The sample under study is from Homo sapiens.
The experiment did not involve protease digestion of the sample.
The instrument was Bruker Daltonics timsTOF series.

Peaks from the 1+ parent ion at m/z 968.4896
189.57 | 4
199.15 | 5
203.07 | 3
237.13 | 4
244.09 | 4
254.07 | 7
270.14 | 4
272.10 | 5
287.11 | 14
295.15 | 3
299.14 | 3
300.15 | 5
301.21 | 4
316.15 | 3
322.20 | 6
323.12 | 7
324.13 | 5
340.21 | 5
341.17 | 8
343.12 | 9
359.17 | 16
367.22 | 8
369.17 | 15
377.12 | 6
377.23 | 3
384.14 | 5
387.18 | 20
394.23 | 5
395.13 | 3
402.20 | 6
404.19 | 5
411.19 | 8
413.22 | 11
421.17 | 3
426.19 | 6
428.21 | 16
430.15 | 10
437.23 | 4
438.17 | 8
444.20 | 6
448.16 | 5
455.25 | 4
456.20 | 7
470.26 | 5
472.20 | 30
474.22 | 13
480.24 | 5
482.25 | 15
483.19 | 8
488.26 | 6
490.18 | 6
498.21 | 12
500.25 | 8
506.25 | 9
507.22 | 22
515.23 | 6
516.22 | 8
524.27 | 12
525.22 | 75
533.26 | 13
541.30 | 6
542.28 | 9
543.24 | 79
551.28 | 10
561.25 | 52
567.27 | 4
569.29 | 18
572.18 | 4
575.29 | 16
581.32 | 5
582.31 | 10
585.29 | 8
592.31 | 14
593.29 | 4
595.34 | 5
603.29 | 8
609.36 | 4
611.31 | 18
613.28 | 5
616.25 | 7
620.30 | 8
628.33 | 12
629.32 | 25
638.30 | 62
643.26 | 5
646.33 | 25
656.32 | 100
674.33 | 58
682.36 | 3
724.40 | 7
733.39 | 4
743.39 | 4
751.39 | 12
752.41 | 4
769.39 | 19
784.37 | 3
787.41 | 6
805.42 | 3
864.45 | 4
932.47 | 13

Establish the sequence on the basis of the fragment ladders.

The neutral mass calculated from the precursor m/z 968.4896 and charge 1+ is 967.482 Da.

b series, N-terminal end first, starting from the mass of a proton (1.007):
b ion 300.15: +299.14 = a stretch that the mass alone does not identify
b ion 387.18: +87.03 = S
b ion 474.22: +87.04 = S
b ion 561.25: +87.03 = S
b ion 674.33: +113.08 = L/I
b ion 787.41: +113.08 = L/I
MH+ less water exceeds the last b ion by 163.07, corresponding to Y

Result: <299.14>SSSLLY, incomplete where a mass is shown. Mass does not tell L from I, so L stands for either.

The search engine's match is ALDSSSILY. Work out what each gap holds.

- ALD: calculated 299.148, observed 299.14
Peptide mass: 967.486 Da (calculated).

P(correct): 99%
Marked peaks:
ion	m/z
b3	300.15
int(LDS)	316.15
b4-H2O	369.17
int(DSSS)	377.12
b4	387.18
b5-H2O	456.20
b5	474.22
b6-H2O	543.24
b6	561.25
y5	582.31
a7	646.33
b7-H2O	656.32
b7	674.33
b8-H2O	769.39
y7	784.37
b8	787.41